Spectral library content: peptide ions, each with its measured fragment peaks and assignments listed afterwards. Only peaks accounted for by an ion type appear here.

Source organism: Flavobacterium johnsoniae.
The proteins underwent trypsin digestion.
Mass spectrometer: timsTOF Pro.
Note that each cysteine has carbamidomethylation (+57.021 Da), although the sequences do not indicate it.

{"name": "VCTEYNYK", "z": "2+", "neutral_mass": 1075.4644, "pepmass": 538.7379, "mz_array": [232.109,292.166,310.174,373.118,391.128,424.215,489.204,508.206,529.728,587.289,653.254,716.322,799.365,817.371,960.384,977.401], "intensity_array": [7.52,8.54,9.15,6.60,10.57,14.64,8.54,12.40,5.79,34.03,15.44,31.01,6.60,100.00,7.01,72.07], "label": ["a2","y2-H2O","y2","CTE-H2O internal","CTE internal","y3","y7 2+","TEYN internal","p-H2O 2+","y4","b5","y5","y6-H2O","y6","y7-NH3","y7"]}
Probability correct: 0.99